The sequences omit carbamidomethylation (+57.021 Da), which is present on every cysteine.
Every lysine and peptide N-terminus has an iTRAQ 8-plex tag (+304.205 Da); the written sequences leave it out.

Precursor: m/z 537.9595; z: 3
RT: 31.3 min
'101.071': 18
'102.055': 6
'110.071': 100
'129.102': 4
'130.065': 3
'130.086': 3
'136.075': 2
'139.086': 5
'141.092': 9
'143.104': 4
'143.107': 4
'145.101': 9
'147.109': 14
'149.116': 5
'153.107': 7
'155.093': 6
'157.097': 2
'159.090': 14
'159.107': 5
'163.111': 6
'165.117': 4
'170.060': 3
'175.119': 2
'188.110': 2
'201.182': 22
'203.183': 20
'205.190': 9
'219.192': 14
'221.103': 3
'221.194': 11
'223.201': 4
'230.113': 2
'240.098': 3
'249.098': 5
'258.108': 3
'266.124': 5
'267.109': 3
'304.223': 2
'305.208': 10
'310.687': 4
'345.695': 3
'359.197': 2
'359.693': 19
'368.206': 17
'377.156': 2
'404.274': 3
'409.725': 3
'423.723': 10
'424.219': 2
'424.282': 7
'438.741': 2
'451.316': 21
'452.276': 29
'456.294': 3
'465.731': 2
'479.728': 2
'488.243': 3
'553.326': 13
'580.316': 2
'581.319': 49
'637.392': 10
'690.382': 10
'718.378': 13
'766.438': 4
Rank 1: FEHQEWK
Match confidence: 0.99
Mods: only the fixed ones; Calculated monoisotopic mass: 1610.8667 Da; Precursor error: -6.2 ppm; Bonds covered: 6 of 6; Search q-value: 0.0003; Observed mass: 1610.857 Da; Residues whose order the peaks leave open: none
Annotation: 110.071 is H immonium | 581.319 is b2 | 452.276 is b1 | 451.316 is y1 | 359.693 is b3^2+ | 101.071 is Q immonium | 159.090 is W immonium | 553.326 is a2 | 718.378 is b3 | 423.723 is b4^2+ | 637.392 is y2 | 690.382 is a3 | 424.282 is a1 | 102.055 is E immonium | 266.124 is internal HQ | 249.098 is internal EH-18 | 766.438 is y3 | 310.687 is y2-17^2+ | 240.098 is internal QE-18 | 267.109 is internal EH | 488.243 is b5^2+ | 258.108 is internal QE | 438.741 is y4-18^2+ | 479.728 is b5-17^2+ | 230.113 is internal QE-28

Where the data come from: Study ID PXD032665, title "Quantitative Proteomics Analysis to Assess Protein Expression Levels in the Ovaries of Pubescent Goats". Source species: Capra hircus. Experimental condition: strain: Anhui white goat; material: ovary; itraq mix: prepubertal and pubertal ovaries. The digestion used trypsin. Run on Q Exactive HF.